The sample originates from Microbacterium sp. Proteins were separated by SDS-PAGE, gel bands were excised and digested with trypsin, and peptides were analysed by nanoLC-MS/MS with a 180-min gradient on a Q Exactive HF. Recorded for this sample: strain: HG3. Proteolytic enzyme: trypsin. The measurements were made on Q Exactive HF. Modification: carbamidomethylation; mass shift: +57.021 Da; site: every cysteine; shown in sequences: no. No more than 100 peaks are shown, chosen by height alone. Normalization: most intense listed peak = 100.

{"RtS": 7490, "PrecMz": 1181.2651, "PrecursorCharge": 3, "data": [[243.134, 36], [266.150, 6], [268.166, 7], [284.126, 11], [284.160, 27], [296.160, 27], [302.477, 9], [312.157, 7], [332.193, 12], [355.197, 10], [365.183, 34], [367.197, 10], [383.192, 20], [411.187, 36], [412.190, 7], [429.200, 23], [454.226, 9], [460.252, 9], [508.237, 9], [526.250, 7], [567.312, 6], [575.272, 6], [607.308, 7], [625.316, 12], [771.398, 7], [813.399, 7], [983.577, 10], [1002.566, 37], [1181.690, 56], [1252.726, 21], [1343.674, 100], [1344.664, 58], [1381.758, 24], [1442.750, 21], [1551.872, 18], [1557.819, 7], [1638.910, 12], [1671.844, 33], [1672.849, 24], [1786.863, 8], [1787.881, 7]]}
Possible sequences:
  EIADPVSTSIADALTSALDTQVPEDMRGVVQGAGK, probability 90%
Mods: none
Molecular formula: C149H249N41O56S
Share of listed intensity explained: 63%
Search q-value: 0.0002
Neutral mass: 3540.773 Da
Residues the ladder does not order: E1-I2, A3-D4, S7-T8, S9-L18, T20-Q21, P23-D25, M26-V30, G32-K35
Fragment assignments: y4 332.193 | y5 +Q 460.252 | y10 1002.566 | y13 +PED 1343.674 | y14 +V 1442.750 | y16 +TQ 1671.844 | y17 +D 1786.863 | b2 +EI 243.134 | b4 +AD 429.200 | b5 +P 526.250 | b6 +V 625.316 | b8 +ST 813.399 | b3-H2O 296.160 | b4-H2O 411.187 | b5-H2O 508.237 | b6-H2O 607.308 | int(PVS-H2O) 266.150 | int(ADP) 284.126 | int(PVS) 284.160 | int(DPV) 312.157 | int(ADPV) 383.192 | int(QVPE) 454.226 | b4-H2O iso1 412.190 | y16 iso1 1672.849 | y17 iso1 1787.881